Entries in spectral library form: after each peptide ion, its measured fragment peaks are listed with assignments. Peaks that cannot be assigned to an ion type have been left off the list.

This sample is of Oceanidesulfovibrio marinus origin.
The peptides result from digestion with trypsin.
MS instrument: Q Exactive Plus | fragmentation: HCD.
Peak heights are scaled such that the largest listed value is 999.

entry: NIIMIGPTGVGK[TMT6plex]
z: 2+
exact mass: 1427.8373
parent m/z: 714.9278
m/z 200.139 | intensity 425 | annotation a2
m/z 228.134 | intensity 641 | annotation b2
m/z 230.170 | intensity 642 | annotation tag ion
m/z 341.218 | intensity 999 | annotation b3
m/z 376.275 | intensity 302 | annotation y1
m/z 433.297 | intensity 433 | annotation y2
m/z 472.258 | intensity 270 | annotation b4
m/z 787.487 | intensity 466 | annotation y6
m/z 844.508 | intensity 774 | annotation y7
m/z 957.592 | intensity 228 | annotation y8
Estimated probability: 99%

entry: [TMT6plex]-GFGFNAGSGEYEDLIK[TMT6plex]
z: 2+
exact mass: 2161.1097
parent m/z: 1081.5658
m/z 230.170 | intensity 591 | annotation tag ion
m/z 287.191 | intensity 133 | annotation b1
m/z 376.275 | intensity 999 | annotation y1
m/z 406.265 | intensity 74 | annotation a2
m/z 434.259 | intensity 157 | annotation b2
m/z 489.359 | intensity 224 | annotation y2
m/z 491.281 | intensity 109 | annotation b3
m/z 602.443 | intensity 683 | annotation y3
m/z 610.354 | intensity 77 | annotation a4
m/z 638.350 | intensity 156 | annotation b4
m/z 717.471 | intensity 137 | annotation y4
m/z 752.392 | intensity 222 | annotation b5
m/z 823.429 | intensity 184 | annotation b6
m/z 846.515 | intensity 58 | annotation y5
m/z 880.450 | intensity 85 | annotation b7
m/z 967.482 | intensity 98 | annotation b8
m/z 1009.576 | intensity 113 | annotation y6
m/z 1072.558 | intensity 176 | annotation p-H2O++
m/z 1073.056 | intensity 330 | annotation p-NH3++
m/z 1153.547 | intensity 115 | annotation b10
m/z 1195.642 | intensity 86 | annotation y8
m/z 1282.676 | intensity 58 | annotation y9
m/z 1339.694 | intensity 126 | annotation y10
m/z 1410.731 | intensity 70 | annotation y11
m/z 1445.654 | intensity 68 | annotation b12
m/z 1524.784 | intensity 58 | annotation y12
m/z 1560.680 | intensity 287 | annotation b13
m/z 1673.769 | intensity 75 | annotation b14
m/z 1786.852 | intensity 105 | annotation b15
Estimated probability: 99%

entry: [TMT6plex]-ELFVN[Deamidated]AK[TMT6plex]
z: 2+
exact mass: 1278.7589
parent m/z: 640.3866
m/z 120.081 | intensity 999 | annotation imm. F
m/z 230.170 | intensity 377 | annotation tag ion
m/z 359.212 | intensity 131 | annotation b1
m/z 376.275 | intensity 498 | annotation y1
m/z 447.312 | intensity 451 | annotation y2
m/z 472.296 | intensity 91 | annotation b2
m/z 562.336 | intensity 120 | annotation y3
m/z 619.365 | intensity 100 | annotation b3
m/z 718.433 | intensity 72 | annotation b4
m/z 833.460 | intensity 199 | annotation b5
Estimated probability: 99%

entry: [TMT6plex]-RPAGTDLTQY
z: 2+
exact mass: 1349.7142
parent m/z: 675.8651
m/z 101.071 | intensity 179 | annotation imm. Q
m/z 136.075 | intensity 226 | annotation imm. Y
m/z 182.081 | intensity 111 | annotation y1
m/z 230.113 | intensity 191 | annotation internal-TQ
m/z 230.170 | intensity 204 | annotation tag ion
m/z 292.128 | intensity 298 | annotation y2-H2O
m/z 293.112 | intensity 258 | annotation y2-NH3
m/z 310.139 | intensity 109 | annotation y2
m/z 386.270 | intensity 134 | annotation b1
m/z 414.231 | intensity 999 | annotation b6++
m/z 470.773 | intensity 163 | annotation b7++
m/z 512.292 | intensity 159 | annotation b8-H2O++
m/z 521.297 | intensity 270 | annotation b8++
m/z 576.321 | intensity 175 | annotation b9-H2O++
m/z 585.326 | intensity 454 | annotation b9++
m/z 666.854 | intensity 88 | annotation p-H2O++
m/z 667.352 | intensity 249 | annotation p-NH3++
m/z 810.430 | intensity 77 | annotation b6-NH3
m/z 827.455 | intensity 211 | annotation b6
m/z 940.539 | intensity 83 | annotation b7
m/z 1013.593 | intensity 80 | annotation a8
m/z 1023.572 | intensity 74 | annotation b8-H2O
m/z 1041.587 | intensity 127 | annotation b8
Estimated probability: 99%